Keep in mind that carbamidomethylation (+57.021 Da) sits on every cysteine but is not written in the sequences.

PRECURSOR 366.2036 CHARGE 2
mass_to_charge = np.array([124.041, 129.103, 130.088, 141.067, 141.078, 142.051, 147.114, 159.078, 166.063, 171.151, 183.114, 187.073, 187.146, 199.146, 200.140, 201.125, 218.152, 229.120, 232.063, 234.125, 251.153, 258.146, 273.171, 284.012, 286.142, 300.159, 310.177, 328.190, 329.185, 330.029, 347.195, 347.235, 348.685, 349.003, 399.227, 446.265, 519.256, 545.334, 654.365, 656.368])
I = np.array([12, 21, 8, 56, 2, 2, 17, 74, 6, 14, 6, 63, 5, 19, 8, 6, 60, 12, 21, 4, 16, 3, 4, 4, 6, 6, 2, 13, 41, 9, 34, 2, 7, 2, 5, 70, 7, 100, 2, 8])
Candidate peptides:
1. GEVVEAK: high, 99%
Mods: none | Chemical formula: C31H54N8O12 | Explained intensity: 79% | Source protein: Pseudouridylate synthase TRUB1 (TRUB1, Q8WWH5) | Location: 217-223 | Precursor neutral mass: 730.393 Da
Interpreted peaks: 129.103 -> y1-H2O; 130.088 -> y1-NH3; 147.114 -> y1; 159.078 -> a2; 171.151 -> int VV-CO; 187.073 -> b2; 199.146 -> int VV; 200.140 -> y2-H2O; 201.125 -> y2-NH3; 218.152 -> y2; 229.120 -> int EV; 258.146 -> a3; 273.171 -> y5++; 286.142 -> b3; 300.159 -> int VEA; 310.177 -> int EVV-H2O; 328.190 -> int EVV; 329.185 -> y3-H2O; 347.195 -> y3; 399.227 -> int VVEA; 446.265 -> y4; 545.334 -> y5; 656.368 -> y6-H2O

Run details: The biological source of the sample is Homo sapiens. For digestion, trypsin was used. Fragmentation type: HCD.